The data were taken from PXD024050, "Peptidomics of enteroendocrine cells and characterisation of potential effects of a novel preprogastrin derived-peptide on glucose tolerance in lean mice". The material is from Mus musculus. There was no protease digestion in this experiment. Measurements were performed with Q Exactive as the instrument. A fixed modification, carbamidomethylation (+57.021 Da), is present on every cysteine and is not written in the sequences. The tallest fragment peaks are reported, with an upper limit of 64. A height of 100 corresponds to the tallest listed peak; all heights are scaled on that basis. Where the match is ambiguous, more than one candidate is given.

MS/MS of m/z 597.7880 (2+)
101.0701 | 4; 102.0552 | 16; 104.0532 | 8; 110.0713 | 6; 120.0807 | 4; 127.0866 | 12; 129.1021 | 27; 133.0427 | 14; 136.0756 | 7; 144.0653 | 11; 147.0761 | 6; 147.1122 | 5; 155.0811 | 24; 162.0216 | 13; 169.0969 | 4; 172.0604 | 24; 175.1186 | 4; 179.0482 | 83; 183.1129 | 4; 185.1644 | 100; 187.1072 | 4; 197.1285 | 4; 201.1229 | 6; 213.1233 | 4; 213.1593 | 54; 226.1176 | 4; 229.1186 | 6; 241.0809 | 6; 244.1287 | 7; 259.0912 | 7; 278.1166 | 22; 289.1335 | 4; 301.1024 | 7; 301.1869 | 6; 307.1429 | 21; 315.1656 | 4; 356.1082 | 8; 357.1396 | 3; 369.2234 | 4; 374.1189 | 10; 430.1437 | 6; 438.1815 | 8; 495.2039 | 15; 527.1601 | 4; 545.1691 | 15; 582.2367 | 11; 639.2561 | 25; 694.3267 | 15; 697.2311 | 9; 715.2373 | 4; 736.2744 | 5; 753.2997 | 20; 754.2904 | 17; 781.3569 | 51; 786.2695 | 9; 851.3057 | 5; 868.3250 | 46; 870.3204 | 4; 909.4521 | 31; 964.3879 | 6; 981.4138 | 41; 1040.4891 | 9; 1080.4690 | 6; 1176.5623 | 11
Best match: GPMKSGNFGGSR (prob. 0.90)
Formula: C49H79N17O16S
Calculated mass: 1193.5611 Da
Precursor error: +0.3 ppm
Explained intensity: 17%
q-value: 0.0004
Precursor neutral mass: 1193.561 Da
Fragment matches:
104.0532 → immonium M
120.0807 → immonium F
127.0866 → a2
155.0811 → b2
175.1186 → y1
694.3267 → y7
781.3569 → y8
909.4521 → y9
1040.4891 → y10